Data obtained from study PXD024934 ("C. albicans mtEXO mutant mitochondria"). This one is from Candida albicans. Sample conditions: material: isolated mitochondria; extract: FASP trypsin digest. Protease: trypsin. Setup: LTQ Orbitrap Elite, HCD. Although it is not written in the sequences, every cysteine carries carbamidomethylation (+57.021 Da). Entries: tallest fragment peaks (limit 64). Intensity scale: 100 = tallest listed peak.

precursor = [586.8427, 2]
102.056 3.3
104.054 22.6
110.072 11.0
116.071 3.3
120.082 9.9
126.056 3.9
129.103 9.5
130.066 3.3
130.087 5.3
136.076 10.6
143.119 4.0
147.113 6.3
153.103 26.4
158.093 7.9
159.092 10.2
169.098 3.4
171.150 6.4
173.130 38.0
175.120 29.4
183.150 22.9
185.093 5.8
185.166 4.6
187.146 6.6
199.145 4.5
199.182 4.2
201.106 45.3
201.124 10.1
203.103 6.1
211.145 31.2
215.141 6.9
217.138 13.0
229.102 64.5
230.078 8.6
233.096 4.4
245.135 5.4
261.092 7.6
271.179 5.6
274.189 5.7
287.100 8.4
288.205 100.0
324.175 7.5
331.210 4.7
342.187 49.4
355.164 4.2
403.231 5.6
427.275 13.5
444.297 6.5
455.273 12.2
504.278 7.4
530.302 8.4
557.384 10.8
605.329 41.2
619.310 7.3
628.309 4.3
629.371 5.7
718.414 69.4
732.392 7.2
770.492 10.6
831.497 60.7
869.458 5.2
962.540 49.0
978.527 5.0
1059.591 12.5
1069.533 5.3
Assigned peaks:
  104.054 M immonium
  158.093 y1-NH3
  175.120 y1
  183.150 a2
  185.093 int. TT-H2O
  187.146 int. IT-CO
  201.106 int. PM-CO
  203.103 int. TT
  211.145 b2
  215.141 int. IT
  217.138 int. MI-CO
  229.102 int. PM
  245.135 int. MI
  271.179 y2-NH3
  288.205 y2
  324.175 b3-H2O
  342.187 b3
  403.231 y3
  427.275 a4
  455.273 b4
  504.278 y4
  530.302 y9++
  605.329 y5
  718.414 y6
  831.497 y7
  962.540 y8
  1059.591 y9
Interpretation: LPMIITTDLR
P(correct): 99%
Formula: C52H93N13O15S; Error: +6.3 ppm; Explained intensity: 71%; Backbone bonds with an ion: 9 of 9; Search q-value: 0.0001; Source protein: Probable electron transfer flavoprotein subunit beta (CAALFM_CR09510CA, A0A1D8PTZ6); Taxon: Candida albicans; Observed mass: 1171.671 Da; Order not shown by the fragments: none